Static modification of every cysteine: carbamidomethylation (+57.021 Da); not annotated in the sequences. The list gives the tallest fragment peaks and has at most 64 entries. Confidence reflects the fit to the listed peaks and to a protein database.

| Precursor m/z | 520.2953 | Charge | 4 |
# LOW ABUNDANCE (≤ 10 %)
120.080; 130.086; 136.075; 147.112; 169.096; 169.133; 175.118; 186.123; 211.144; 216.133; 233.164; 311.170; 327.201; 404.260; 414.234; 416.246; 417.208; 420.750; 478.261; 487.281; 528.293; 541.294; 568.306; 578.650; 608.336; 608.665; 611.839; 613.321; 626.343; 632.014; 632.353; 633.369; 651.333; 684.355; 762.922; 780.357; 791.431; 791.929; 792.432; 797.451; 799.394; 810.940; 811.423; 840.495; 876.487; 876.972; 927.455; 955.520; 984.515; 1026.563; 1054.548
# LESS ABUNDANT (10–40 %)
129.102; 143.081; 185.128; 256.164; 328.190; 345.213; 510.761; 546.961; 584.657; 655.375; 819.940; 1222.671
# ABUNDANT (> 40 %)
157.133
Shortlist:
1. AIAALGGSSKPVAN[Deamidated]GKPAAAPTK	high, 99%
PTMs: deamidation on N14
Elemental formula: C91H156N26O29
Precursor mass error: -0.5 ppm
Bond coverage: 15 of 22
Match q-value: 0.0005
Protein's organism: Caenorhabditis elegans
Precursor neutral mass: 2077.152 Da
Order not fixed by the main ion series: A1-I2, S8-K10, P11-V12, G15-K16, P17-A18, P21-T22
Fragment annotation:
- 129.102: y(1)-H2O
- 130.086: y(1)-NH3
- 143.081: AA internal
- 147.112: y(1)
- 157.133: a(2)
- 169.096: PA internal
- 185.128: b(2)
- 186.123: GK internal
- 216.133: SK internal
- 256.164: b(3)
- 311.170: PAAA internal
- 327.201: b(4)
- 328.190: y(7)(2+)
- 345.213: y(3)
- 416.246: y(4)
- 420.750: y(9)(2+)
- 478.261: y(10)(2+)
- 487.281: y(5)
- 541.294: y(6)-NH3
- 546.961: y(18)(3+)
- 568.306: PVAN[Deamidated]GK internal
- 578.650: b(20)(3+)
- 584.657: y(19)(3+)
- 608.336: y(20)(3+)
- 608.665: y(20)(3+) 13C
- 611.839: y(13)(2+)
- 632.014: y(21)(3+)
- 632.353: y(21)(3+) 13C
- 655.375: y(7)
- 762.922: y(16)(2+)
- 791.431: y(17)(2+)
- 791.929: y(17)(2+) 13C
- 792.432: y(17)(2+) 13C2
- 810.940: y(18)-H2O(2+)
- 811.423: y(18)-NH3(2+)
- 819.940: y(18)(2+)
- 840.495: y(9)
- 876.487: y(19)(2+)
- 955.520: y(10)
- 1026.563: y(11)
- 1222.671: y(13)

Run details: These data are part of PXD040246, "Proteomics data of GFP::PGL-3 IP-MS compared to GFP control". Sample origin: Caenorhabditis elegans. Experimental condition: material: embryos; treatment: heat stress (26 °C); extract: GFP-Trap immunoprecipitation. Proteolysis: trypsin. Instrument: Orbitrap Exploris 480; fragmentation: HCD.